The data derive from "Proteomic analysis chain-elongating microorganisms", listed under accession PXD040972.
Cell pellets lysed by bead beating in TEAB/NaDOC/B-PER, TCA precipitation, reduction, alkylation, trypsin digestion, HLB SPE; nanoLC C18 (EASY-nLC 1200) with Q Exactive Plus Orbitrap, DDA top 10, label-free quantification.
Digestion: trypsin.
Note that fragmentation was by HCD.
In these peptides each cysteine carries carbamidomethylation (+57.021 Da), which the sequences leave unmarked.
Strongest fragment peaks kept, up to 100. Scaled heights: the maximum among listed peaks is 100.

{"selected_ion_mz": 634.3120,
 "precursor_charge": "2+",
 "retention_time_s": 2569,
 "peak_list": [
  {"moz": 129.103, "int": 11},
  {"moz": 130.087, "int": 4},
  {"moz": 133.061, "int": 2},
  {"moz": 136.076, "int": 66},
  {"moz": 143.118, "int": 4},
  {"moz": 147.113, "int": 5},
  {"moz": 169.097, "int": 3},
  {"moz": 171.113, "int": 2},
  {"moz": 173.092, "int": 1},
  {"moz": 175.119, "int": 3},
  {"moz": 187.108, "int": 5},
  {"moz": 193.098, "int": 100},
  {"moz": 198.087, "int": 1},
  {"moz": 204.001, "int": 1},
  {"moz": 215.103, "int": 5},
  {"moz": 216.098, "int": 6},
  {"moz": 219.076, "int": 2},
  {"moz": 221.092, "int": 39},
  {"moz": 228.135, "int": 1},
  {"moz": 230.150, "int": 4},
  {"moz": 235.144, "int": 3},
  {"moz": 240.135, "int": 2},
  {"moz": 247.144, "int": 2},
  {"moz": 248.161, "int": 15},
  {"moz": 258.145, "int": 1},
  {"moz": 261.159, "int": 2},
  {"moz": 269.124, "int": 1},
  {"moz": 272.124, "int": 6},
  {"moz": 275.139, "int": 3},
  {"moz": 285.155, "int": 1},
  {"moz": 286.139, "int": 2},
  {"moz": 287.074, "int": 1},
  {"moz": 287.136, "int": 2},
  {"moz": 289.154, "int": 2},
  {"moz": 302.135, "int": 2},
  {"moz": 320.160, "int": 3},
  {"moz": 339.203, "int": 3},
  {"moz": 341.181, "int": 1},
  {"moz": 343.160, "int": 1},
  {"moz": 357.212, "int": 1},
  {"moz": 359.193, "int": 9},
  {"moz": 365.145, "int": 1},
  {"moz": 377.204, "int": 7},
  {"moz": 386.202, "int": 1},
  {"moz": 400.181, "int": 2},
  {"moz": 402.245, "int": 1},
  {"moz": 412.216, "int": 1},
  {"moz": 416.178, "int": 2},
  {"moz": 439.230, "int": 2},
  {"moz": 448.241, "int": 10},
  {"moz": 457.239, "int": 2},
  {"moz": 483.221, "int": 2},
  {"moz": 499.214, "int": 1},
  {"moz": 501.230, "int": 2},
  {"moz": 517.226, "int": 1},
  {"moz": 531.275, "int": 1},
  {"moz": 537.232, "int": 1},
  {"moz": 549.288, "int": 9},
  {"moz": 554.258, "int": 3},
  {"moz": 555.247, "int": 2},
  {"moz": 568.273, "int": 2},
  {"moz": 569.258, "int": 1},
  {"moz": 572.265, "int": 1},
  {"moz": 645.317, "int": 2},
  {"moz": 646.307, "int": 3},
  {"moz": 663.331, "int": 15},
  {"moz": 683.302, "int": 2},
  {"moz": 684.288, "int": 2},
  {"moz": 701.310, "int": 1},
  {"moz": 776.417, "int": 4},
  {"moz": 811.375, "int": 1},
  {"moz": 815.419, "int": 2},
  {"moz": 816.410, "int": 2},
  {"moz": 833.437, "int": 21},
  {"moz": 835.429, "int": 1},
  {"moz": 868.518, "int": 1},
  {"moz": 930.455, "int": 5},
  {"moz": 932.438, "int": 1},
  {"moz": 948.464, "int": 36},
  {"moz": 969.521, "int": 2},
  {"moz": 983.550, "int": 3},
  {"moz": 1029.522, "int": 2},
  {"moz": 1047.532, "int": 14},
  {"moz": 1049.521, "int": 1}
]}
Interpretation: GYVDGLNTAETK
Probability correct: 99%
Molecular formula: C54H86N14O21; Monoisotopic mass: 1266.6092 Da; Error: +0.2 ppm; Share of listed intensity explained: 86%; Bonds covered: 10 of 11; Precursor neutral mass: 1266.609 Da; Residues the ladder does not order: G1-Y2
Labelled peaks: 129.103: y1-18, 130.087: y1-17, 136.076: immonium Y, 143.118: int. GL-28, 147.113: y1, 171.113: int. GL, 173.092: int. TA, 187.108: int. VD-28, 193.098: a2, 198.087: int. NT-18, 215.103: int. VD, 216.098: int. NT, 221.092: b2, 228.135: int. LN, 230.150: y2-18, 248.161: y2, 269.124: int. NTA-18, 272.124: int. VDG, 285.155: int. GLN, 286.139: int. DGL, 287.136: int. NTA, 302.135: int. TAE, 320.160: b3, 359.193: y3-18, 377.204: y3, 386.202: int. GLNT, 400.181: int. DGLN, 416.178: int. NTAE, 448.241: y4, 531.275: y5-18, 549.288: y5, 645.317: y6-18, 646.307: y6-17, 663.331: y6, 776.417: y7, 815.419: y8-18, 816.410: y8-17, 833.437: y8, 930.455: y9-18, 948.464: y9, 1029.522: y10-18, 1047.532: y10